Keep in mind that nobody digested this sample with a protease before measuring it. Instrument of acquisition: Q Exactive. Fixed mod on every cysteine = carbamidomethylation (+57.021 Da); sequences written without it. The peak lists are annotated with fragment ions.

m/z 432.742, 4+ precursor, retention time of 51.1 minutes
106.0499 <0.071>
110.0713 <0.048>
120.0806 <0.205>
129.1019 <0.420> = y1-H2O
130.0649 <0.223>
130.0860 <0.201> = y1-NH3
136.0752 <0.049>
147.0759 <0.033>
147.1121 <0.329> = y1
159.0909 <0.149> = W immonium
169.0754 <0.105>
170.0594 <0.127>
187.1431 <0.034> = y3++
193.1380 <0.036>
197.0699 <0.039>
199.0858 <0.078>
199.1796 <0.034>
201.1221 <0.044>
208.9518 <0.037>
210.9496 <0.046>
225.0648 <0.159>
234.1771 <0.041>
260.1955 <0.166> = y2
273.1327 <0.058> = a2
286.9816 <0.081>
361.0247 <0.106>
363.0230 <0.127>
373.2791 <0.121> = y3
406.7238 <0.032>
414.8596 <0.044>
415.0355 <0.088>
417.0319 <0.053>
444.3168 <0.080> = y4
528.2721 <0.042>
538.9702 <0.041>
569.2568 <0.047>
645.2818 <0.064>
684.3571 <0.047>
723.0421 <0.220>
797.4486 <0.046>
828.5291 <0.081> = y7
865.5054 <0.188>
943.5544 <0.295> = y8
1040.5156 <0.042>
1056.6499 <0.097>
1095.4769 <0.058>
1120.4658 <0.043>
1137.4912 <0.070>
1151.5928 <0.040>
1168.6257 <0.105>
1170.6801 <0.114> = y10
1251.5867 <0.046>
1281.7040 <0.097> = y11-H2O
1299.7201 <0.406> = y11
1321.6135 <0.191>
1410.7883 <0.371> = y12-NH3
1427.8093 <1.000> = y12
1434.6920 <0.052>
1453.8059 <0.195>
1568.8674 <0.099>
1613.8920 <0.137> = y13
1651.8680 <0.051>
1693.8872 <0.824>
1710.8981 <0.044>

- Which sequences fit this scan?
  NWKENLDRDIALLK
Conf.: 99%
Other possibilities: none close

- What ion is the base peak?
  m/z 1427.8093, ion y12, the last 12 residues (KENLDRDIALLK), charge 1+.

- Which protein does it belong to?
  Prothrombin (F2, P00735, Bos taurus), residues 457 to 470.

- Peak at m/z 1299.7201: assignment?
  The ion y11 gives the peak at m/z 1299.7201; it corresponds to the last 11 residues (ENLDRDIALLK), charge 1+.